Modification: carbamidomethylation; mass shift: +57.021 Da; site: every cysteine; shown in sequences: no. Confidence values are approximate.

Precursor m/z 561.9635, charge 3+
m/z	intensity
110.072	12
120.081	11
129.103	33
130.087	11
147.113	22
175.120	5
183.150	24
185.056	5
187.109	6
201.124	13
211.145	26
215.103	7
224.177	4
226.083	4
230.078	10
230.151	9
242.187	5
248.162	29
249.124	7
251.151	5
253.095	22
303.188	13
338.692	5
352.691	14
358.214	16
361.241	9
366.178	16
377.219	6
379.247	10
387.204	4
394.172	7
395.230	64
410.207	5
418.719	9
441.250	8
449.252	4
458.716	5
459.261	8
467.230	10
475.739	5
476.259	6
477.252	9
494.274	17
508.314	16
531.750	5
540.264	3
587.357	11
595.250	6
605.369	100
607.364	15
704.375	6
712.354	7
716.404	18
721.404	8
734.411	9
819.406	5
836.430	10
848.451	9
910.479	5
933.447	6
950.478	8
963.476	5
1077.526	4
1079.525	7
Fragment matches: 110.072 imm(H), 120.081 imm(F), 129.103 y1-H2O, 130.087 y1-NH3, 147.113 y1, 183.150 internal PI-CO, 211.145 internal PI, 224.177 b2-H2O, 230.078 internal ND, 230.151 y2-H2O, 242.187 b2, 248.162 y2, 249.124 internal FT, 251.151 internal IH, 253.095 internal HD, 303.188 y5(2+), 352.691 b6-NH3(2+), 358.214 internal PIF, 366.178 internal IHD, 377.219 y3-H2O, 379.247 b3, 395.230 y3, 410.207 b7-NH3(2+), 418.719 b7(2+), 459.261 internal PIFT, 467.230 b8-NH3(2+), 475.739 b8(2+), 476.259 b4-H2O, 477.252 b4-NH3, 494.274 b4, 508.314 y4, 531.750 b9-NH3(2+), 540.264 b9(2+), 587.357 y5-H2O, 605.369 y5, 607.364 b5, 704.375 b6-NH3, 716.404 y6-H2O, 721.404 b6, 734.411 y6, 819.406 b7-NH3, 836.430 b7, 848.451 y7, 933.447 b8-NH3, 950.478 b8, 963.476 y8, 1077.526 y9, 1079.525 b9
Potential peptides:
1. KIHDINDNEPIFTK (99%)
PTMs: none | Formula: C75H118N20O24 | Monoisotopic mass: 1682.8628 Da | Error: +3.5 ppm | From protein: Cadherin-6 (CDH6, P55285) | Precursor neutral mass: 1682.869 Da | Order not fixed by the main ion series: K1-I2

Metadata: The sample was taken from Homo sapiens. These are HCD spectra.